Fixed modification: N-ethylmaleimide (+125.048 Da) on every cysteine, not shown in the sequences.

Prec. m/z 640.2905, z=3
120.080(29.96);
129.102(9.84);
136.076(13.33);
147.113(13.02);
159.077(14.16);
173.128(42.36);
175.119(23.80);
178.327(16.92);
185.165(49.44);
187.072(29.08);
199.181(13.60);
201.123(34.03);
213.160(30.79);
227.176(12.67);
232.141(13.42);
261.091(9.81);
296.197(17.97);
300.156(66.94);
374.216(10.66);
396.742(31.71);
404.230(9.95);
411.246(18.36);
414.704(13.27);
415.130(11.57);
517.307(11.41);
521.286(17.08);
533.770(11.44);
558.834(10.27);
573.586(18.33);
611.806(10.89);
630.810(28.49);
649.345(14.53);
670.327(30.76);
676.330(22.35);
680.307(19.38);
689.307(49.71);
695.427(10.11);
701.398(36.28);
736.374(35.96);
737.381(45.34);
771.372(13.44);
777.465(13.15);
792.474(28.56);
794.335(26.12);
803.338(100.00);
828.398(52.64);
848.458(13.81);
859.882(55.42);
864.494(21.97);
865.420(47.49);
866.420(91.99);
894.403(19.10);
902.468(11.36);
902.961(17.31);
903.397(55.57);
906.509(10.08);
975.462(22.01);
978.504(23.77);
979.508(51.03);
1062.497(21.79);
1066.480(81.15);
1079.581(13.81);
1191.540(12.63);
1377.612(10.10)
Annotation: [(175.12, "y1 +R"), (411.25, "y3 +HV"), (670.33, "y6 +GSD"), (771.37, "y7 +T"), (828.40, "y8 +G"), (414.70, "y8++"), (975.46, "y9 +F"), (1062.50, "y10 +S"), (1191.54, "y11 +E"), (1377.61, "y13 +GE"), (689.31, "y13++"), (803.34, "y14++ +C"), (859.88, "y15++ +I"), (573.59, "y15+++"), (903.40, "y16++ +S"), (201.12, "b2 +LS"), (680.31, "y13-H2O++"), (794.34, "y14-H2O++"), (296.20, "b3-H2O"), (173.13, "a2"), (415.13, "int(CGE)"), (120.08, "imm. F")]
Suggested sequence: LSICGEESFGTGSDHVR
Confidence: confident, 99%
Observed mass: 1917.850 Da
Order not shown by the fragments: G5-E6, G12-D14, H15-V16

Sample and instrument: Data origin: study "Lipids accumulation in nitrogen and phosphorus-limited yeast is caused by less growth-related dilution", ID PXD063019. Species in the dataset: Yarrowia lipolytica and Rhodotorula toruloides. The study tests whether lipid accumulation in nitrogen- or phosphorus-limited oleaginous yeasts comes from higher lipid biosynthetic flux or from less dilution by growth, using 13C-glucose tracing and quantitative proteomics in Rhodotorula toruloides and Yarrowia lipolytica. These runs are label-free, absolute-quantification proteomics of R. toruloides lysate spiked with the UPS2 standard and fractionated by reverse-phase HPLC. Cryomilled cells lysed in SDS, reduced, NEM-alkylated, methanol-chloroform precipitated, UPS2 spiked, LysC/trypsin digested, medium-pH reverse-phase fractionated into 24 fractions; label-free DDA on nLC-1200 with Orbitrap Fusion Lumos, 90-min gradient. Recorded for this sample: strain: IFO0880; material: cells; method: label-free data-dependent acquisition, Orbitrap Fusion Lumos. Proteins were digested with trypsin. The experiment used HCD for fragmentation.